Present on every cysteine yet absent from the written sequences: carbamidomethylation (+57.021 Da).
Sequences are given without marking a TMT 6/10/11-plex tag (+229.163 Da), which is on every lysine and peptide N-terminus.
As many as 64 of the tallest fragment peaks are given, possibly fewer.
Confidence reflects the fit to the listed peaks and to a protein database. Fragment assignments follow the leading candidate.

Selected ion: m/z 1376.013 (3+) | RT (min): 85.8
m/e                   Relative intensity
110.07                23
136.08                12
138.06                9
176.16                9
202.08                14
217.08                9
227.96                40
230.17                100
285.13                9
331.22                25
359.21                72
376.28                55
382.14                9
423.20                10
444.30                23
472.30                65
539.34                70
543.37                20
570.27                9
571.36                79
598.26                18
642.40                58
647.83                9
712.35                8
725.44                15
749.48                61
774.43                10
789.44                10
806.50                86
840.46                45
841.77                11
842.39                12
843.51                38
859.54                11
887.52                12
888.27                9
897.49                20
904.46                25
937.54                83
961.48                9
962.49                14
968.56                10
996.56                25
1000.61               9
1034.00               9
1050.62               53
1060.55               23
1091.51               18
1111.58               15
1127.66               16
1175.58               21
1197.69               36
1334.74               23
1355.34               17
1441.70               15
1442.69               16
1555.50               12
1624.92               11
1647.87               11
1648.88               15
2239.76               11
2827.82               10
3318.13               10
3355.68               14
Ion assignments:
y1 376.28
y2 539.34
y4 749.48
y5 806.50
y6 937.54
y7 1050.62
y8 1197.69
y9 1334.74
y12 1647.87
b1 359.21
b2 472.30
b3 571.36
b4 642.40
b5 789.44
b6 904.46
b7 961.48
b8 1060.55
b9 1175.58
b5-CH4SO 725.44
b6-CH4SO 840.46
b7-CH4SO 897.49
b8-CH4SO 996.56
b9-CH4SO 1111.58
b12-CH4SO 1441.70
a1 331.22
a2 444.30
a3 543.37
internal NS 202.08
internal SE 217.08
internal HF 285.13
internal PTDHF 598.26
H immonium 110.07
Y immonium 136.08
cleaved tag 230.17
b12-CH4SO iso1 1442.69
y12 iso1 1648.88
Putative peptide: ELVAM[Oxidation]DGVDNSEITLIDSNGCPTDHFIMGPIYK
Posterior probability: 0.99
Formula: C174[13C]8H287N41[15N]2O59S3; Monoisotopic mass: 4125.0151 Da; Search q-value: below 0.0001; Source protein: GH22837p (neo, Q9VAG2); Residues: 542-574; Protein's organism: Drosophila melanogaster; Order taken from the database: N10-C21, P22-D24, P30-I31

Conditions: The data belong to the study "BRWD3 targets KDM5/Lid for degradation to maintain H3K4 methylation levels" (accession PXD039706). Species sampled: Drosophila melanogaster. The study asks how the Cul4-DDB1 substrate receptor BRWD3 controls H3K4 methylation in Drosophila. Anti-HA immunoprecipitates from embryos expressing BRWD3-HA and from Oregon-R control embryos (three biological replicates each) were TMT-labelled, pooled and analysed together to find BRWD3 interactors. Sample conditions: material: embryos; time: 18-24 h after egg laying; extract: anti-HA immunoprecipitation; mixed conditions: BRWD3-HA IP and Oregon-R control IP, 3 replicates each. Protease used: trypsin. Data were collected with HCD fragmentation on Orbitrap Fusion.